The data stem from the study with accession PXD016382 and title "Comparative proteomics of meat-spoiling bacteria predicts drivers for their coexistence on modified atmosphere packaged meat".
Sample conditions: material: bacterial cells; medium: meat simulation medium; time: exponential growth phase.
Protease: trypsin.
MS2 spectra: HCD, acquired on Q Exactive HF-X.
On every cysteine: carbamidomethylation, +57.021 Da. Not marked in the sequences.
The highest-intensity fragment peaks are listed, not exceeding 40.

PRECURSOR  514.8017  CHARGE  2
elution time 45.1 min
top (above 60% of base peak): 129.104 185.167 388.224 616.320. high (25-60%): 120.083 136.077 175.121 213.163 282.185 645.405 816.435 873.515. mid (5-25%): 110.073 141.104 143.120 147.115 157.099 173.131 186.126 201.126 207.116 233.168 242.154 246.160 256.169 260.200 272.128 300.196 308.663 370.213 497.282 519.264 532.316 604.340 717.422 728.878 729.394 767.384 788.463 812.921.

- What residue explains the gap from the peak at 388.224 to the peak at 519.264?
  Delta = 131.040; match: methionine (M) (residue mass 131.040).

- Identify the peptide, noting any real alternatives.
  IVSIPMPSGK
How sure: 0.99
Not ruled out: -

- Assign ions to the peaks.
  616.320 (y(6)); 185.167 (a(2)); 388.224 (y(4)); 129.104 (y(1)-18); 816.435 (y(8)); 213.163 (b(2)); 282.185 (b(3)-18); 201.126 (SI internal); 300.196 (b(3)); 147.115 (y(1)); 173.131 (SI-28 internal); 186.126 (y(2)-18); 370.213 (y(4)-18); 519.264 (y(5)); 308.663 (y(6)^2+)
Further peaks fit a co-eluting peptide: GVDILANTVK (2+, m/z 515.31): 157.099 (b(2)); 272.128 (b(3)); 532.316 (y(5)); 645.405 (y(6)); 873.515 (y(8))